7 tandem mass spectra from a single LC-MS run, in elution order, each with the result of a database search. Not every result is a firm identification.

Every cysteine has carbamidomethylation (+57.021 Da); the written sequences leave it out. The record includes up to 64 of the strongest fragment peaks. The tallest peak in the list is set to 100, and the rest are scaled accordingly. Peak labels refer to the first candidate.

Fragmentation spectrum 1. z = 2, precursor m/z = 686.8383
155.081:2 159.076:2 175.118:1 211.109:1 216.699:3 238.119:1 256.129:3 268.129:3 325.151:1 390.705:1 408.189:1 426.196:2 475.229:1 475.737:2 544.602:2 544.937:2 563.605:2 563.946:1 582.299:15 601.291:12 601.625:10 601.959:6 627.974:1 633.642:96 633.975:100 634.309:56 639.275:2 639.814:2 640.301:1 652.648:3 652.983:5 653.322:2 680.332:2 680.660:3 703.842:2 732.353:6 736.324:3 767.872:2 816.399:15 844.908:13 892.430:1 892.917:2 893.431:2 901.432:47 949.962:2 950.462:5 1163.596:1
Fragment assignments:
y14-H2O^2: 634.309
Proposed sequence: SQTDSGPGAPVAASK
Confidence: about even
Measured neutral mass: 1371.662 Da

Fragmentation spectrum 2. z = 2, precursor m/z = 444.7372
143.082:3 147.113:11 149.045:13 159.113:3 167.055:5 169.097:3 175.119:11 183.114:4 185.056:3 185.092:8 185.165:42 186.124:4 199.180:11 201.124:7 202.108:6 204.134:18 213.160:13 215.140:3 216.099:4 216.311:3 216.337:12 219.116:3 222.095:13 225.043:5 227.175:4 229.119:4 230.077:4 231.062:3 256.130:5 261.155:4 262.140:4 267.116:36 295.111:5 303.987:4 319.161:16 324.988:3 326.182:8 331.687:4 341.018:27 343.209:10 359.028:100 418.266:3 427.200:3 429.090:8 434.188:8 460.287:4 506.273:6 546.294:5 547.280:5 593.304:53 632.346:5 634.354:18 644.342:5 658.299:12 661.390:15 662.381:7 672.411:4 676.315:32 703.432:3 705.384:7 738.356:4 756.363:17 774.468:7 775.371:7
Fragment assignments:
y1: 147.113
a2: 199.180
b2: 227.175
y5: 547.280
y7: 775.371
Proposed sequence: LLDADDVK
Confidence: highly likely
Formula: C38H65N9O15; Precursor error: -0.2 ppm; Share of listed intensity explained: 6%; Measured neutral mass: 887.460 Da; Stretches of unproven order: A4-V7

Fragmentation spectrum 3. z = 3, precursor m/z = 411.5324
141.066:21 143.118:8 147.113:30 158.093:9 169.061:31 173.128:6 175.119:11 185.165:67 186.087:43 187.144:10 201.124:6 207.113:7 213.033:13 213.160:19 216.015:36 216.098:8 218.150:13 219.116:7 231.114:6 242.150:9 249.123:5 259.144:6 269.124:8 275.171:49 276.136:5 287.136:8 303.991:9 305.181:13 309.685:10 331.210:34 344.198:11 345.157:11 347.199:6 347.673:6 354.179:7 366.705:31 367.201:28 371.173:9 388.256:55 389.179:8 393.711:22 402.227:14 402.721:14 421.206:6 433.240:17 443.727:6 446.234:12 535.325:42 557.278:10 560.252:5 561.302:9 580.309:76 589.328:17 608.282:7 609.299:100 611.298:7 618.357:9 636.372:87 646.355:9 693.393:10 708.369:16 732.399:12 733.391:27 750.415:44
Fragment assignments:
y1-NH3: 158.093
y1: 175.119
a2: 201.124
y6^2: 347.673
y7^2: 421.206
y5: 557.278
y9^2: 560.252
Proposed sequence: LDYFHNGNPR
Confidence: highly likely
Formula: C55H77N17O16; Precursor error: +1.6 ppm; Share of listed intensity explained: 4%; Measured neutral mass: 1231.575 Da; Stretches of unproven order: D2-Y3, N6-P9

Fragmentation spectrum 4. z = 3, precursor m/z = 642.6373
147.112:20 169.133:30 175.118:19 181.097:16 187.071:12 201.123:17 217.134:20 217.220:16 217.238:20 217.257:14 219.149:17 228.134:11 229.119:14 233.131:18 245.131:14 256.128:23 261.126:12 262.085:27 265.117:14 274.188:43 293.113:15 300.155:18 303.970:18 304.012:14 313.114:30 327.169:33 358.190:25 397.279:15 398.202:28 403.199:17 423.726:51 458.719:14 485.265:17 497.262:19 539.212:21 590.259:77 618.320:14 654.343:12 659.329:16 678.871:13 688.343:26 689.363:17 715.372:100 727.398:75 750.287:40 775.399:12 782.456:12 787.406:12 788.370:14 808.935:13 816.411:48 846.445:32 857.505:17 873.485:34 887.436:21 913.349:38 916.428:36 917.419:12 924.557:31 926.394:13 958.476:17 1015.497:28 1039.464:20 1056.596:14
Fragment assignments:
y1: 175.118
a2: 233.131
b2: 261.126
y2: 274.188
y6^2: 358.190
b4: 539.212
y5: 618.320
y6: 715.372
y7: 816.411
Proposed sequence: M[Oxidation]LDYLQGSGETPQTDVR
Confidence: highly likely
Formula: C80H128N22O31S; Precursor error: +3.3 ppm; Share of listed intensity explained: 20%; Measured neutral mass: 1924.890 Da; Stretches of unproven order: M1-L2, D3-Y4, L5-E10, Q13-D15
Likely also present: FVFHQEQVYCPDCAK (3+, m/z 643.29): y1 147.112, y5 590.259, b5 659.329, y6 750.287, b6 788.370, y7 913.349, b7 916.428, b8 1015.497

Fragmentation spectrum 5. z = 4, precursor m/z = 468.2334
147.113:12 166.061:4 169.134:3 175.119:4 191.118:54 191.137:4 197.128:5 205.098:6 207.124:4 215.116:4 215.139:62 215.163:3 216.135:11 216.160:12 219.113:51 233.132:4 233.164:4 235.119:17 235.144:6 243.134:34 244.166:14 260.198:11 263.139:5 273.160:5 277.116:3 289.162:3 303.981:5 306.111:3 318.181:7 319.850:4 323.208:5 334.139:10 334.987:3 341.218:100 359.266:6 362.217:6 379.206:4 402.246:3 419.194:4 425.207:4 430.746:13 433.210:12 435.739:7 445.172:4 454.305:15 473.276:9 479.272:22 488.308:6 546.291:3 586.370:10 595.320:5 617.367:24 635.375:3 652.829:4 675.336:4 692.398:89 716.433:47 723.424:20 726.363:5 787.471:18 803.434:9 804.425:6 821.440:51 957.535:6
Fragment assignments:
y1: 175.119
y2: 289.162
b3: 306.111
y8^3: 319.850
y6^2: 362.217
y3: 402.246
b4: 419.194
y7^2: 430.746
y8^2: 479.272
y5: 586.370
y10^2: 595.320
y11^2: 652.829
y6: 723.424
y12^2: 726.363
y8: 957.535
Proposed sequence: ASM[Oxidation]LFDTMPHHLALNR
Confidence: highly likely
Formula: C81H128N24O23S2; Precursor error: +1.0 ppm; Share of listed intensity explained: 13%; Measured neutral mass: 1868.904 Da; Stretches of unproven order: A1-M3, T7-M8, L12-A13
Likely also present: FAVYLPPK (2+, m/z 467.77): y1 147.113, b2 219.113, y2 244.166, b3 318.181, y3 341.218, y4 454.305, y5 617.367, y6 716.433, y7 787.471

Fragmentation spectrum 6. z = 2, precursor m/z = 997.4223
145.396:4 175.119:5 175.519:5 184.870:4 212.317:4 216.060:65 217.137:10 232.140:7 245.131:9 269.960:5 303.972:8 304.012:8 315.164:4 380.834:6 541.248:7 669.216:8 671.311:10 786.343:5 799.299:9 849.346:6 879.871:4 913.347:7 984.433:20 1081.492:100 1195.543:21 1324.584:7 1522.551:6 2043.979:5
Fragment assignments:
y1: 175.119
a2: 217.137
y2: 232.140
b2: 245.131
y9^2: 541.248
y5: 671.311
y6: 786.343
b6: 799.299
b7-CH4SO: 849.346
b7: 913.347
y8: 984.433
y9: 1081.492
y10: 1195.543
y11: 1324.584
Proposed sequence: MLYDM[Oxidation]ENPPTDEYFGR
Confidence: highly likely
Formula: C87H124N20O30S2; Precursor error: +3.3 ppm; Share of listed intensity explained: 62%; Measured neutral mass: 1992.830 Da; Stretches of unproven order: M1-L2, Y3-M5, P9-T10, E12-F14

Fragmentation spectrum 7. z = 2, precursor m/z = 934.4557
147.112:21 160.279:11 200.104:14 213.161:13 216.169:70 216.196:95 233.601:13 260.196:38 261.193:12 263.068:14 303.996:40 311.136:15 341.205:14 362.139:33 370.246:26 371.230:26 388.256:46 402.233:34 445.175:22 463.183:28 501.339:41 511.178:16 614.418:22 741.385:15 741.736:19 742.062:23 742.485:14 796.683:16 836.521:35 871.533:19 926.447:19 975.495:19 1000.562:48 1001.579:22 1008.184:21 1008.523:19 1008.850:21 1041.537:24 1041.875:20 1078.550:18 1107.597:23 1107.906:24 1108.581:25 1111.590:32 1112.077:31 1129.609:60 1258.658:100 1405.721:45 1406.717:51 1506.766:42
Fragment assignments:
y1: 147.112
y2: 260.196
int DM[Oxidation]: 263.068
b3: 362.139
y3-H2O: 370.246
y3-NH3: 371.230
y3: 388.256
b4-H2O: 445.175
b4: 463.183
y4: 501.339
y5: 614.418
y6: 742.485
y7: 871.533
y8: 1000.562
y9-H2O: 1111.590
y9: 1129.609
y10: 1258.658
y11: 1405.721
y11 13C: 1406.717
y12: 1506.766
Proposed sequence: VDM[Oxidation]TFEEEEQLLQLK
Confidence: almost certain
Formula: C81H130N18O30S; Precursor error: +2.5 ppm; Share of listed intensity explained: 50%; Measured neutral mass: 1866.897 Da; Stretches of unproven order: V1-M3

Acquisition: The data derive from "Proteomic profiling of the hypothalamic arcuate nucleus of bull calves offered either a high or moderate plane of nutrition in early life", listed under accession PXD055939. Source organism: Bos taurus. The study asks how a high versus moderate plane of nutrition from 2 to 12 weeks of age affects the proteome of the hypothalamic arcuate nucleus in dairy bull calves, in the context of earlier reproductive development. Arcuate nucleus tissue was collected at 12 weeks of age from calves in both diet groups and analysed by label-free proteomics, alongside miRNA and mRNA sequencing. Conditions of this sample: material: hypothalamic arcuate nucleus. Proteolysis was carried out with trypsin. The instrument was Q Exactive HF, and the fragmentation method was HCD.